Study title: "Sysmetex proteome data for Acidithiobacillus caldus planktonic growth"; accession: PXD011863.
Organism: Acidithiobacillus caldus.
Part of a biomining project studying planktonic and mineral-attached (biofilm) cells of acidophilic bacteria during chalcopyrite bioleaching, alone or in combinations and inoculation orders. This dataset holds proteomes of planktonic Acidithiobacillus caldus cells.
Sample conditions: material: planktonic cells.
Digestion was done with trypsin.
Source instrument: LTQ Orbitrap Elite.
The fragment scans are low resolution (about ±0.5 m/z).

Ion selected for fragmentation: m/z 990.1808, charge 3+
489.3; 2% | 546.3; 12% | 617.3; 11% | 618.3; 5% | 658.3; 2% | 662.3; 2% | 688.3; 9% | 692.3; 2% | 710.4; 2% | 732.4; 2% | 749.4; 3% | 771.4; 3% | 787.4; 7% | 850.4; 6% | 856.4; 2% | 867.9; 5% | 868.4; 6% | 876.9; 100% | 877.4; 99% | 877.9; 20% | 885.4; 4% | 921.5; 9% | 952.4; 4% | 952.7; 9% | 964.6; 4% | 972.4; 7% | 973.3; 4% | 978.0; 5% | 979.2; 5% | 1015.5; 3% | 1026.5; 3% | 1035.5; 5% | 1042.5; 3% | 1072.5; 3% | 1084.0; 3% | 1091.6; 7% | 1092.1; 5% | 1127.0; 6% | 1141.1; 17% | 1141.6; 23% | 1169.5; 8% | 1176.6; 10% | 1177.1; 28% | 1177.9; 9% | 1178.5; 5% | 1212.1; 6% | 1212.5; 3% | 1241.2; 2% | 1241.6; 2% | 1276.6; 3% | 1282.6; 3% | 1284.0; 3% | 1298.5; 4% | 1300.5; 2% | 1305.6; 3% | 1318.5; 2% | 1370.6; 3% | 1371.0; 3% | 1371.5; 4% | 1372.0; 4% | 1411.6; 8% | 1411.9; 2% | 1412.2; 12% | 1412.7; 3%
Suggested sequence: EQFPGVDVIGGNIATAEAALDLVAAGADGVK
Confidence: 0.90
Not ruled out: none close
Formula: C130H210N34O45
Calculated mass: 2967.5189 Da
Backbone bonds with an ion: 9 of 30
Protein: Inosine-5'-monophosphate dehydrogenase (guaB, A0A1E7YKA4)
Observed mass: 2967.521 Da
Explained peaks:
489.3; 2% [y5] | 546.3; 12% [y6] | 617.3; 11% [y7] | 618.3; 5% [y7 isotope] | 658.3; 2% [b6] | 662.3; 2% [?] | 688.3; 9% [y8] | 692.3; 2% [?] | 710.4; 2% [?] | 732.4; 2% [?] | 749.4; 3% [?] | 771.4; 3% [?] | 787.4; 7% [y9] | 850.4; 6% [?] | 856.4; 2% [?] | 867.9; 5% [?] | 868.4; 6% [?] | 876.9; 100% [b18-H2O²⁺] | 877.4; 99% [?] | 877.9; 20% [?] | 885.4; 4% [?] | 921.5; 9% [?] | 952.4; 4% [?] | 952.7; 9% [?] | 964.6; 4% [?] | 972.4; 7% [?] | 973.3; 4% [?] | 978.0; 5% [?] | 979.2; 5% [?] | 1015.5; 3% [y11] | 1026.5; 3% [?] | 1035.5; 5% [?] | 1042.5; 3% [b10] | 1072.5; 3% [?] | 1084.0; 3% [?] | 1091.6; 7% [b22²⁺] | 1092.1; 5% [?] | 1127.0; 6% [?] | 1141.1; 17% [?] | 1141.6; 23% [b23²⁺] | 1169.5; 8% [?] | 1176.6; 10% [?] | 1177.1; 28% [b24²⁺] | 1177.9; 9% [?] | 1178.5; 5% [?] | 1212.1; 6% [?] | 1212.5; 3% [?] | 1241.2; 2% [?] | 1241.6; 2% [?] | 1276.6; 3% [?] | 1282.6; 3% [?] | 1284.0; 3% [?] | 1298.5; 4% [?] | 1300.5; 2% [?] | 1305.6; 3% [?] | 1318.5; 2% [?] | 1370.6; 3% [?] | 1371.0; 3% [?] | 1371.5; 4% [?] | 1372.0; 4% [?] | 1411.6; 8% [?] | 1411.9; 2% [?] | 1412.2; 12% [b30²⁺] | 1412.7; 3% [?]